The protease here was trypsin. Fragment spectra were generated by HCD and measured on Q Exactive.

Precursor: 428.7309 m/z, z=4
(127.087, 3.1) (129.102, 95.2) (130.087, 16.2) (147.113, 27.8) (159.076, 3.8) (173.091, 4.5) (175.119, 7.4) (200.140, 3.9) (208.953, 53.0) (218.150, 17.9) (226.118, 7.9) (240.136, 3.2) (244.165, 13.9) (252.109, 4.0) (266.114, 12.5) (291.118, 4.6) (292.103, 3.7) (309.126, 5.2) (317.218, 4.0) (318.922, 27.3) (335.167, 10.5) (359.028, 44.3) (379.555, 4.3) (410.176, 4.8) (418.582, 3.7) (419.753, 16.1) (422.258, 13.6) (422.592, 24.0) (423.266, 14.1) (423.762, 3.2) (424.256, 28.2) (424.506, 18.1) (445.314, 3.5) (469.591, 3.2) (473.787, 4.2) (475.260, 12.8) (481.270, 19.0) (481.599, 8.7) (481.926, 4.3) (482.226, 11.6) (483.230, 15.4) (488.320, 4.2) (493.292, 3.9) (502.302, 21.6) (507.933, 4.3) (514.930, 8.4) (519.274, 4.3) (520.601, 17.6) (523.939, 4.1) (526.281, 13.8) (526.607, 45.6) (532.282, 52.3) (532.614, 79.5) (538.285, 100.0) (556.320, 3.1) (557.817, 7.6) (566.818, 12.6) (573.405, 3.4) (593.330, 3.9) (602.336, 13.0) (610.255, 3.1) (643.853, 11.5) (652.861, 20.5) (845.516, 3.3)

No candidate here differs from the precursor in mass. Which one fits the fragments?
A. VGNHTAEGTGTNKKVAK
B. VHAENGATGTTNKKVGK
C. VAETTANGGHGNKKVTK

A

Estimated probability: 99%
Identified fragments: y16^3+ at 538.285, a2 at 129.102, y1 at 147.113, y10^2+ at 502.302, y13^2+ at 652.861, y14^3+ at 481.270, y2 at 218.150, y1-NH3 at 130.087, y8^2+ at 423.266, y12^2+ at 602.336, y11^2+ at 566.818, y13-H2O^2+ at 643.853, y11-H2O^2+ at 557.817, int GNHT at 410.176, y15^3+ at 519.274, y9^2+ at 473.787, y3 at 317.218, y10-H2O^2+ at 493.292, y2-H2O at 200.140, y12-H2O^2+ at 593.330, y4 at 445.314, y5 at 573.405, y8 at 845.516